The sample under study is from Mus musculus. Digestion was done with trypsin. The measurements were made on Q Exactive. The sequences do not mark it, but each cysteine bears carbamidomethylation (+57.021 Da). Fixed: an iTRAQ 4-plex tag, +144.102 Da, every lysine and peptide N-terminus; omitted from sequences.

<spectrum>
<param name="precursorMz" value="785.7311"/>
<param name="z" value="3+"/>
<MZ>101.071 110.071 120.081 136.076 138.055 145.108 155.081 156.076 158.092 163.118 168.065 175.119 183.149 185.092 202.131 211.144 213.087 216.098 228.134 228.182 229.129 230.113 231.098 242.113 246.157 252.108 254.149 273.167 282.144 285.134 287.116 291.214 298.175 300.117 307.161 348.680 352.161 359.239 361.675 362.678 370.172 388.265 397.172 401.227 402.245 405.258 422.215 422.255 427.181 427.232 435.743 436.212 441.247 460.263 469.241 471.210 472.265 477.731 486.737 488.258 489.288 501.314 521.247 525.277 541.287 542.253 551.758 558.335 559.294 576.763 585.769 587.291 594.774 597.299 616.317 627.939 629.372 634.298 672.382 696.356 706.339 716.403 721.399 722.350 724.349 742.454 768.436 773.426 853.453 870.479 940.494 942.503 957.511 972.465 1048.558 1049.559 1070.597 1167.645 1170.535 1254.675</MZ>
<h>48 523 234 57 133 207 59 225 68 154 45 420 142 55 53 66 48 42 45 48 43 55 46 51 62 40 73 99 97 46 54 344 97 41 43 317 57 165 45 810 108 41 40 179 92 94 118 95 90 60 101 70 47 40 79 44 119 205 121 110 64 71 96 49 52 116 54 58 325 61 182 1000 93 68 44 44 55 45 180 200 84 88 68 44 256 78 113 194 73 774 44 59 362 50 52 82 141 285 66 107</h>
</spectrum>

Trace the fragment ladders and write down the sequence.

The precursor, m/z 785.7311 with charge state 3+, has neutral mass 2354.171 Da.

y ladder as read from the C-terminus, with water plus a proton (19.018) as the base:
y1 175.119: +156.101 = R
y3 402.245: +227.126 = possibly A + R, or L/I + N, or Q + V (order not shown)
y4 501.314: +99.069 = V
y5 629.372: +128.058 = Q
y6 716.403: +87.031 = S
y7 773.426: +57.023 = G
y8 870.479: +97.053 = P
y9 957.511: +87.032 = S
y10 1070.597: +113.086 = L/I
y11 1167.645: +97.048 = P
y12 1254.675: +87.030 = S
Last y -> MH+ (whole peptide): 1100.50 = a gap of unknown composition

b ladder (N-terminus first), start = proton (1.007):
b1 202.131: +201.124 = G with the terminal +144.10
b2 273.167: +71.036 = A
b3 401.227: +128.060 = Q
b4 472.265: +71.038 = A
b5 587.291: +115.026 = D
b6 724.349: +137.058 = H
b8 972.465: +248.116 = possibly F + T (order not shown)

From b 972.465, y 1254.675 and the neutral mass: 129.05 = E

Combined: GAQADH(248.116 Da)ESPLSPGSQV(227.126 Da)R. These steps give only the mass of each gap. Each L may be isoleucine.

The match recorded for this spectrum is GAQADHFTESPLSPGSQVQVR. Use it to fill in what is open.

FT accounts for the 248.116 gap (calc. 248.116).
QV accounts for the 227.126 gap (calc. 227.127).
Whole peptide: calculated 2354.174 Da, measured 2354.171.

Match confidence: very high
Peaks accounted for:
ion	m/z
Q immonium	101.071
H immonium	110.071
F immonium	120.081
intact tag	145.108
int PG	155.081
y1-NH3	158.092
y1	175.119
int PL-CO	183.149
int SP	185.092
b1	202.131
int PL	211.144
int TE-H2O	213.087
int SQ	216.098
int QV	228.134
int TE	231.098
int SPG	242.113
b2	273.167
int HF	285.134
int SPL	298.175
b6^2	362.678
int PGSQ	370.172
b3	401.227
y3	402.245
y8-NH3^2	427.232
y8^2	435.743
b7^2	436.212
int PGSQV	469.241
b4	472.265
b8-H2O^2	477.731
b8^2	486.737
y4	501.314
b9-H2O^2	542.253
a5	559.294
b10-H2O^2	585.769
b5	587.291
b10^2	594.774
int PGSQVQ	597.299
y5	629.372
b11-H2O^2	634.298
a6	696.356
b6-H2O	706.339
y6	716.403
b6	724.349
y7	773.426
y8-NH3	853.453
y8	870.479
y9	957.511
b8	972.465
y10	1070.597
y11	1167.645
b10-H2O	1170.535
y12	1254.675